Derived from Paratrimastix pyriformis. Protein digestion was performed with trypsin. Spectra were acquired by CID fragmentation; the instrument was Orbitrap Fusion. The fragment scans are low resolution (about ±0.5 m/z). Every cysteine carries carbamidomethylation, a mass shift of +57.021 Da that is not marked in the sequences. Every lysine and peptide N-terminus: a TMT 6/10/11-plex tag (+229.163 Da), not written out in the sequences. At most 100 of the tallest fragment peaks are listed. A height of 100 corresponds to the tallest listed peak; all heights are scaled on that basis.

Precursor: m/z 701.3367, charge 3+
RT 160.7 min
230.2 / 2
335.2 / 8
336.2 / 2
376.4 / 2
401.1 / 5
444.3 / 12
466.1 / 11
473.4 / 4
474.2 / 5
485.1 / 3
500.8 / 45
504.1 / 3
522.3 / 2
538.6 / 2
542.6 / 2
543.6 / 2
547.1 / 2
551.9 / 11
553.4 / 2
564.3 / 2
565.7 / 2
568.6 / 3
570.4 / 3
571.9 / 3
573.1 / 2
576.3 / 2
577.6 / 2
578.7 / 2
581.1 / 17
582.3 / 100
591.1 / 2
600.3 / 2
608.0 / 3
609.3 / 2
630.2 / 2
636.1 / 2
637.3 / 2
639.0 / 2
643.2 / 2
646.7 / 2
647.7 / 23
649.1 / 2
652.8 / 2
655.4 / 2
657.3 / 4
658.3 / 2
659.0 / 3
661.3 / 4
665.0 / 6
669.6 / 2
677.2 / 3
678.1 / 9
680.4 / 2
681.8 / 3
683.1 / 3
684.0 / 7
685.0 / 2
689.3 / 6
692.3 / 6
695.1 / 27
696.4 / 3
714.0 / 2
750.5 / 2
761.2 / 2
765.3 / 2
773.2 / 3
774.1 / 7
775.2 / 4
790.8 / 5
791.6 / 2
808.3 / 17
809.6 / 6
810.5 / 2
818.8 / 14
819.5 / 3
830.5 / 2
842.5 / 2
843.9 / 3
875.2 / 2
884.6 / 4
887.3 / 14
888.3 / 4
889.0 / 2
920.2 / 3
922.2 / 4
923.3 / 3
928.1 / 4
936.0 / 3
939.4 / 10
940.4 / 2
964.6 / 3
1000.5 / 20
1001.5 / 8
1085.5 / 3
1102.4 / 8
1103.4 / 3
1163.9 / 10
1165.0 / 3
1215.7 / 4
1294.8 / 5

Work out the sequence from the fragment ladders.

The neutral mass is 2100.988 Da for the 3+ precursor at m/z 701.3367.

y ladder, read from the C-terminal end, beginning with water plus a proton (19.018):
y2 335.2: +316.2 = a gap consistent with C(+57.02) + R
y3 466.1: +130.9 = M
y4 581.1: +115.0 = D
y5 695.1: +114.0 = N
y6 808.3: +113.2 = L/I
y7 939.4: +131.1 = M
y8 1102.4: +163.0 = Y
Going from the last y ion to the whole peptide (MH+): 999.6 = a gap, left open

b series, read from the N-terminus, beginning at a proton (1.007):
b(n) 661.3: +660.3 = a gap, left open
b(n) 887.3: +226.0 = a gap consistent with E + P, or L/I + L/I
b(n) 1000.5: +113.2 = L/I
b(n) 1294.8: +294.3 = a gap consistent with F + F, or F + M(+15.99), or M + Y, or M(+15.99) + M(+15.99)

Sequence with mass gaps: <660.3><226.0>LYMLNDM<316.2>. L stands for leucine or isoleucine, which have the same mass.

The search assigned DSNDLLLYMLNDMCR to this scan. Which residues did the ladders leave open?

660.3 Da is [TMT6plex]-DSND, whose residues add up to 660.292.
226.0 Da is LL, whose residues add up to 226.168.
316.2 Da is C[Carbamidomethyl]R, whose residues add up to 316.132.
Peptide mass: 2100.985 Da (calculated).

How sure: almost certain
Fragment assignments:
- y2, 335.2
- y3, 466.1
- y4, 581.1
- y5, 695.1
- y6, 808.3
- y7, 939.4
- y8, 1102.4
- y8++, 551.9
- y10++, 665.0
- b4, 661.3
- b6, 887.3
- b6++, 444.3
- b7, 1000.5
- b7++, 500.8
- b8++, 582.3
- b9, 1294.8
- b9++, 647.7
- b12++, 818.8
- y5-H2O, 677.2
- y5-NH3, 678.1
- b4-H2O, 643.2
- b6 iso1, 888.3
- y7 iso1, 940.4
- b7 iso1, 1001.5
- y8 iso1, 1103.4